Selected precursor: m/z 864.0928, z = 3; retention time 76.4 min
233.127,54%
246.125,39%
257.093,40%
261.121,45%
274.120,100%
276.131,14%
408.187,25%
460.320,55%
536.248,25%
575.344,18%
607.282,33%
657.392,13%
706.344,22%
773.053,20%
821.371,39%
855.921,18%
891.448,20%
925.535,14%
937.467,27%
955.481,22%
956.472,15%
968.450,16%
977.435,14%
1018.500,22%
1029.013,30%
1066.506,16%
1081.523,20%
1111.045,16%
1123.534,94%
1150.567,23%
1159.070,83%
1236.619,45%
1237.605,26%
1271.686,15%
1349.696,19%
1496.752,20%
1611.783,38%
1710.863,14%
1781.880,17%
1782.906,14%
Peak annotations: 460.320 -> y4 | 575.344 -> y5 +D | 937.467 -> y8 +TTC[+57.0215] | 1066.506 -> y9 +E | 1123.534 -> y10 +G | 1236.619 -> y11 +I | 1349.696 -> y12 +L | 1496.752 -> y13 +F | 1611.783 -> y14 +D | 1710.863 -> y15 +V | 855.921 -> y15++ | 1781.880 -> y16 +A | 891.448 -> y16++ | 955.481 -> y17++ +Q | 1029.013 -> y18++ +F | 1159.070 -> y20++ +PY | 773.053 -> y20+++ | 274.120 -> b2 +IC[+57.0215] | 1150.567 -> y20-NH3++ | 246.125 -> a2 | 233.127 -> internal PY-CO | 261.121 -> internal PY | 276.131 -> internal FQ | 408.187 -> internal PYF | 536.248 -> internal PYFQ | 607.282 -> internal PYFQA
Ranking:
- IC[+57.0215]PYFQAVDFLIGETTC[+57.0215]DGKKK [confident]
Modifications: carbamidomethylation on C2 and carbamidomethylation on C17 | Error: -1.6 ppm | Measured neutral mass: 2589.257 Da | Order not shown by the fragments: I1-C2, P3-Y4, T15-C17, G19-K22

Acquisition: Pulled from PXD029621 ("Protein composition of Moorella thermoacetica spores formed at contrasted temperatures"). Sample origin: Moorella thermoacetica ATCC 39073. Sample details: strain: ATCC 39073; material: spores; treatment: sporulation at 55 °C; medium: meat liver agar; extract: total spore protein extract. The proteins were cleaved with trypsin. Instrument: Exactive Plus, HCD.